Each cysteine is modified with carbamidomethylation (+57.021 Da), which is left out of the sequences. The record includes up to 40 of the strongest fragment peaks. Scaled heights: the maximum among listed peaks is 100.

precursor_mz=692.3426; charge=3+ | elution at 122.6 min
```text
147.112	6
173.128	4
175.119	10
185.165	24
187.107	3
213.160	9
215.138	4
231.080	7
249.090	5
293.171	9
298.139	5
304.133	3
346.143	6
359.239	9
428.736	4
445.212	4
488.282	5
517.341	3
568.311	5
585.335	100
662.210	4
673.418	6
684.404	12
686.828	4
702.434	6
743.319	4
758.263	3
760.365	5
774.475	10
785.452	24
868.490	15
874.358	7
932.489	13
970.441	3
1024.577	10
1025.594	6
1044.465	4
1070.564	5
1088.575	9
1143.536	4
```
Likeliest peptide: VIDDEGNMLGVM[Oxidation]TVPEALR (confidence 99%)
PTMs: oxidation on M12; Chemical formula: C87H147N23O31S2; Monoisotopic mass: 2074.0075 Da; Bonds covered: 12 of 18; Species: Bdellovibrio bacteriovorus; Observed mass: 2074.006 Da; Order taken from the database: V1-I2, D3-N7, A17-L18
Ions assigned:
175.119  y1
185.165  a2
213.160  b2
231.080  int. M[Oxidation]T-H2O
249.090  int. M[Oxidation]T
293.171  y5++
298.139  int. PEA
304.133  int. GVM[Oxidation]
359.239  y3
445.212  int. M[Oxidation]TVP
488.282  y4
568.311  y5-NH3
585.335  y5
684.404  y6
743.319  b7
785.452  y7
868.490  y8-CH4SO
874.358  b8
932.489  y8
1024.577  y10-CH4SO
1044.465  b10
1070.564  y10-H2O
1088.575  y10
1143.536  b11

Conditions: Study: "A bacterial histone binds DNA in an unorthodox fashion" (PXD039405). Sample details: organism: Bdellovibrio bacteriovorus; material: cells; extract: whole cell extract; method: Q Exactive, HCD, 120 min gradient. Proteins were proteolysed with trypsin. Fragmentation = HCD.